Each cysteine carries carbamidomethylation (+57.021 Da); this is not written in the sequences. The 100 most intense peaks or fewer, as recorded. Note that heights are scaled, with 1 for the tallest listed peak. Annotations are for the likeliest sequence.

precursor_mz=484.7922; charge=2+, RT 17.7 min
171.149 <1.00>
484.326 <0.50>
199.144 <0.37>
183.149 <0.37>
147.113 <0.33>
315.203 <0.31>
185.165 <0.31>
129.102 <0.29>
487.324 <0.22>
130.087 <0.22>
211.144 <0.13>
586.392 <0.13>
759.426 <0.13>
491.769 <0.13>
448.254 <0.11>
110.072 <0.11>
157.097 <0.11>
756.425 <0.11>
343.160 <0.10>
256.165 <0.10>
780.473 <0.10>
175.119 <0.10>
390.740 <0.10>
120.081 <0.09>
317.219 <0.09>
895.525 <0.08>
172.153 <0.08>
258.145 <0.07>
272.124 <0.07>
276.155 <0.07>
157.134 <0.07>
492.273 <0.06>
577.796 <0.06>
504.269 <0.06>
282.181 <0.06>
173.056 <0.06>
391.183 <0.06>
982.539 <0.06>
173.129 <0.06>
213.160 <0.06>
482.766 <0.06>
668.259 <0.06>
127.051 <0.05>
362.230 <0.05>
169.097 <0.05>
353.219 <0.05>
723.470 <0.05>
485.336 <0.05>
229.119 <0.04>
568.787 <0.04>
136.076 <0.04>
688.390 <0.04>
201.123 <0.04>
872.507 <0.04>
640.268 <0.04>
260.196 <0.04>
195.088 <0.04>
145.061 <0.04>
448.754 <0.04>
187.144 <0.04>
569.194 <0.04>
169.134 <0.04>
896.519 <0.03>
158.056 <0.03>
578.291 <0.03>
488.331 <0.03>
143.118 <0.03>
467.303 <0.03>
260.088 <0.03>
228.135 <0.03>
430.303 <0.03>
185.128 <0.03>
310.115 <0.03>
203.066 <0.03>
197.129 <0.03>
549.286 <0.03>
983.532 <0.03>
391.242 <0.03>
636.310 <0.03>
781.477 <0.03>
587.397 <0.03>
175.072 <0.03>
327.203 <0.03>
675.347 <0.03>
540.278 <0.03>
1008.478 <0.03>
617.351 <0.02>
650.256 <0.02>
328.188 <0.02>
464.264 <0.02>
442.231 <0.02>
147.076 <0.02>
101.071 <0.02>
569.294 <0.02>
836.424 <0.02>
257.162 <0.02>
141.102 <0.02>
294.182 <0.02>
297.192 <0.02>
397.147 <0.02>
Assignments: 129.102 y1-H2O; 130.087 y1-NH3; 147.113 y1; 185.165 a2; 201.123 y2-NH3; 213.160 b2; 297.192 y3-H2O; 315.203 y3; 328.188 b3; 756.425 y7
Possible sequences:
1. LVDLNVPAK	highly likely, 90%
PTMs: none; Chemical formula: C44H77N11O13; Explained intensity: 20%; Bonds covered: 4 of 8; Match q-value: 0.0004; Neutral mass: 967.570 Da; Peptide ends: one end was not made by the enzyme; Stretches of unproven order: L1-V2, L4-V6, P7-A8

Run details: Organism(s): Saccharomyces cerevisiae. Sample details: material: affinity-purified protein complexes from cell lysate; medium: YPD rich medium; time: grown to OD600 1.0; extract: anti-FLAG or IgG bead affinity purification, on-bead trypsin digest. Proteins were proteolysed with trypsin. Measured on Q Exactive HF (HCD).